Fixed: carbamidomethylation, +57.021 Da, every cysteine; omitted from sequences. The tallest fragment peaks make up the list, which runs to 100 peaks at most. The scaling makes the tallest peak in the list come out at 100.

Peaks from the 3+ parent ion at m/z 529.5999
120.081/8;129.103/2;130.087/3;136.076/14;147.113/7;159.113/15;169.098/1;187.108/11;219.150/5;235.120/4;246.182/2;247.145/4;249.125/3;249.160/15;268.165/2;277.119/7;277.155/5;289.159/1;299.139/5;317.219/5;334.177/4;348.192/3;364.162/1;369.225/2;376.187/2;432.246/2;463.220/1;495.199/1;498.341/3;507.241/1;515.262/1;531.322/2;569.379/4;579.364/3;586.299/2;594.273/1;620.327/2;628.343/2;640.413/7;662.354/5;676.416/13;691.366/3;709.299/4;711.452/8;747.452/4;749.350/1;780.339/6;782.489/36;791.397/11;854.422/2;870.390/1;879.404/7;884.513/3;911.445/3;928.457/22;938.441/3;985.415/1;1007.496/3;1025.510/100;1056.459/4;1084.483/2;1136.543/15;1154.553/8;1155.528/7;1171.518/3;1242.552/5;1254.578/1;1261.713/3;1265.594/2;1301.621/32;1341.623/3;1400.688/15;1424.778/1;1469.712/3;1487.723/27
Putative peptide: VSVFEPHEMVDAVK, 99%
Modified residues: none
Molecular formula: C71H111N17O22S
Calculated mass: 1585.7810 Da
Precursor error: -2.0 ppm
Bond coverage: 12 of 13
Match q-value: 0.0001
Species: Trichoplusia ni
Measured neutral mass: 1585.778 Da
Peak assignments:
y9	1025.51
y11	1301.62
y13	1487.72
y8	928.46
y12	1400.69
y10-H2O	1136.54
y3^2+	159.11
b2	187.11
y7	791.40
Imm-F	120.08
y10	1154.55
y1	147.11
int(FE)	277.12
y3	317.22
y6	662.35
int(VF-CO)	219.15
int(SVF)	334.18
int(PHEMVD)	709.30
int(PH)	235.12
int(VF)	247.15
int(FE-CO)	249.13
y9-H2O	1007.50
y13-H2O	1469.71
b12	1341.62
y1-NH3	130.09
y1-H2O	129.10
b3-H2O	268.17
int(VFE)	376.19
y2	246.18
y4	432.25
b2-H2O	169.10
int(EPH)	364.16
int(PHEM)	495.20
int(PHEMV)	594.27
b8^2+	463.22

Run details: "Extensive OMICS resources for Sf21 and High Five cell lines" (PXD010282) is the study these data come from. The study covers Spodoptera frugiperda and Trichoplusia ni. Protease: trypsin. Fragments with a clear isotope pattern were recalculated as singly charged ions.